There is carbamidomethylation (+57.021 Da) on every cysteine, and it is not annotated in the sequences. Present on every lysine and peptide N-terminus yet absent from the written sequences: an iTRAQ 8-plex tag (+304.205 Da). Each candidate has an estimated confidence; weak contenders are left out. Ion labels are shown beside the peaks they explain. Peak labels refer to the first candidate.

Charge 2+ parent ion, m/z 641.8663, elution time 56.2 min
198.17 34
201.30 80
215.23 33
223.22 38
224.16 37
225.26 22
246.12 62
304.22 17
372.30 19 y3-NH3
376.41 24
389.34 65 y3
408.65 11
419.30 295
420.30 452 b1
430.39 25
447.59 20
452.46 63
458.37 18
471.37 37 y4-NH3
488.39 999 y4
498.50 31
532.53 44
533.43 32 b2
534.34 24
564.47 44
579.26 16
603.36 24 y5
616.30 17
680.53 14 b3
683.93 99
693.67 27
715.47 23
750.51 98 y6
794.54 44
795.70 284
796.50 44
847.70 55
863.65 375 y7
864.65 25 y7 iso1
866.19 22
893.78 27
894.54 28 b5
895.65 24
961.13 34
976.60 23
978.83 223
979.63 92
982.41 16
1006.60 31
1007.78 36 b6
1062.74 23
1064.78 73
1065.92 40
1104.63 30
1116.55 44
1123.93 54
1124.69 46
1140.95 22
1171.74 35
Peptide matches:
- DIFDVLTR	confident, 99%
Mods: only the fixed ones
Formula: C51[13C]7H95N14[15N]O17
Precursor mass error: -4.3 ppm
Explained intensity: 48%
Backbone bonds with an ion: 6 of 7
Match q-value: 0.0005
Order not fixed by the main ion series: T7-R8

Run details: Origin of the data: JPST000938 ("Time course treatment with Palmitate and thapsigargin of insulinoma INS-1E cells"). Sample origin: Rattus rattus. Experimental condition: material: INS-1E insulinoma cells; strain: INS-1E. The protease here was trypsin. The peptide ions were fragmented by CID; the mass spectrometer was LTQ Orbitrap Velos. Fragment tolerance: 0.5 m/z.